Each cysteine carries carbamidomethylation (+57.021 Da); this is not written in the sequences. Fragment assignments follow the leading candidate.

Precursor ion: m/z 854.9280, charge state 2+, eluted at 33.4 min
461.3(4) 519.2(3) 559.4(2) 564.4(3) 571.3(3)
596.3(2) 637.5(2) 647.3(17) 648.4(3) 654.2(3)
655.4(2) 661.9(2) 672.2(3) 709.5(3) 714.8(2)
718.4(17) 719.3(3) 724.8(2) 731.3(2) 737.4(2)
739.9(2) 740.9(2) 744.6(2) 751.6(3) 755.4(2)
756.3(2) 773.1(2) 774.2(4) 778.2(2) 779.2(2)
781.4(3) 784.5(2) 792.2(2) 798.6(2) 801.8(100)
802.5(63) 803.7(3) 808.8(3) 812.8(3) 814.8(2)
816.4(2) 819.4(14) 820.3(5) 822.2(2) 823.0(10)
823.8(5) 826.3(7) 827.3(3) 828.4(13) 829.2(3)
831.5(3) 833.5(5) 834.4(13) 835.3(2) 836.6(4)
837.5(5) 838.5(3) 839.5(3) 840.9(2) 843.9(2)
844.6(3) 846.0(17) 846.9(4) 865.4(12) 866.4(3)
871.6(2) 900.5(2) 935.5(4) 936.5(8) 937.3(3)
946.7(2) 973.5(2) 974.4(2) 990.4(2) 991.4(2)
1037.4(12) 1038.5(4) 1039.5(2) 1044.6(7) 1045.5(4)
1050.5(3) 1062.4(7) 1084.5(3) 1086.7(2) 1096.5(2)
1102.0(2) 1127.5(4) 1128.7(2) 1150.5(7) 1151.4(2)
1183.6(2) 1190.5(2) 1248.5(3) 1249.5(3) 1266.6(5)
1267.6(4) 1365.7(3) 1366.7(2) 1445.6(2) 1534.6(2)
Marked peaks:
  461.3 y4
  647.3 y6 +GE
  718.4 y7 +A
  865.4 y8 +F
  936.5 y9 +A
  1037.4 y10 +T
  1150.5 y11 +L
  672.2 b6
  1062.4 b10
  1248.5 b12 +GE
  654.2 b6-H2O
  826.3 b8-H2O
  973.5 b9-H2O
  1044.6 b10-H2O
  1445.6 b14-H2O
  846.0 precursor-H2O++
  648.4 y6 isotope
  719.3 y7 isotope
  866.4 y8 isotope
  937.3 y9 isotope
  1038.5 y10 isotope
  1151.4 y11 isotope
  1249.5 b12 isotope
Call: TETNLLTAFAGESQAR (confident)
Mass error: -0.8 ppm; Share of listed intensity explained: 27%; Bonds covered: 7 of 15; Protein match: Rubrerythrin family protein (B2M23_07400, A0AAC9QTN9); Taxon: Eubacterium limosum; Residues the ladder does not order: T1-L5, G11-E12, S13-R16

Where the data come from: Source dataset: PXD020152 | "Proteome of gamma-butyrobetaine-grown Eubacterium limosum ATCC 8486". The sample was obtained from Eubacterium limosum. Conditions of this sample: strain: ATCC 8486; genome: CP019962.1; material: cells; treatment: gamma-butyrobetaine as growth substrate; dose: 50 mM; medium: defined anaerobic low salt medium. Protein cleavage by trypsin. Spectra were acquired on Orbitrap Fusion. Expect fragment mass errors of up to 0.5 m/z.